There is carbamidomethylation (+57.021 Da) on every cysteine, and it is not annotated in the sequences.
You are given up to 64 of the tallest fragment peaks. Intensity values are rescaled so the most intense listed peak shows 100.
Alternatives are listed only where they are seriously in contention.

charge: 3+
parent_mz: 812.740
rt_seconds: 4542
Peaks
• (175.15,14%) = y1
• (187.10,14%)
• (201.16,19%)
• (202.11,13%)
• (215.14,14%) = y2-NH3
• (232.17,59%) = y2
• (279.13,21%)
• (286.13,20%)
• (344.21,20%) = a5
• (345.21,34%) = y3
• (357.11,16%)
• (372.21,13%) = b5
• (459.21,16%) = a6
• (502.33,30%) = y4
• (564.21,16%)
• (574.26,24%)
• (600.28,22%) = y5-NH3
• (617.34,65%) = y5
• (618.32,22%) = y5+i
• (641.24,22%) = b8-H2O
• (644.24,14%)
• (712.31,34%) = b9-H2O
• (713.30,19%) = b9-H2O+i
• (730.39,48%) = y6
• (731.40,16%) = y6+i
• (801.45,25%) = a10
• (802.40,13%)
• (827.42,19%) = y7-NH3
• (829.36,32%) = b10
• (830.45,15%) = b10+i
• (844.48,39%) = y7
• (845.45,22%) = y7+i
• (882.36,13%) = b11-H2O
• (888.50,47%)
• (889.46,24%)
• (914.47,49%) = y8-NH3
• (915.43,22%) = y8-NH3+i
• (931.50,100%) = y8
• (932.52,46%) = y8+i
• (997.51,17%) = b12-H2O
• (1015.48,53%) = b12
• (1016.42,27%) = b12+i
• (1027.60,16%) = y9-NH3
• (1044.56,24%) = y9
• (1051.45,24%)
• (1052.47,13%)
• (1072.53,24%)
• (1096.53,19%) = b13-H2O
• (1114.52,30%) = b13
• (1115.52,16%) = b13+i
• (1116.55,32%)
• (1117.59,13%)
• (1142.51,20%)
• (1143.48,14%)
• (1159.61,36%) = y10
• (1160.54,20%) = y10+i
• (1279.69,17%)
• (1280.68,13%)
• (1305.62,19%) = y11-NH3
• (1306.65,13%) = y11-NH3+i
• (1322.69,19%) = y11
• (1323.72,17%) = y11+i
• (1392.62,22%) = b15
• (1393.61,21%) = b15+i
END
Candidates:
#1 GTGGVDTAAVADVYDISNIDR(+0.98)IGR, probability 0.90
PTMs: citrullination on R21
Formula: C102H166N30O39
Explained intensity: 75%
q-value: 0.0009
From protein: Creatine kinase S-type, mitochondrial (CKMT2, P17540)
Residues: 355-378
Organism: Homo sapiens
Measured neutral mass: 2435.198 Da
Residues the ladder does not order: G1-V5, D6-V10, A11-D12

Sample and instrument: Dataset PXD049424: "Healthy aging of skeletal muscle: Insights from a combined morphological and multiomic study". The biological material was derived from Homo sapiens. Sample conditions: material: skeletal muscle biopsy; clinical group: healthy (no neuromuscular disorder); extract: whole tissue protein lysate, tryptic digest. The sample was digested using trypsin. Spectra were acquired by HCD fragmentation; the instrument was Orbitrap Fusion Lumos. Low-resolution MS/MS; allow 0.5 m/z on fragment masses.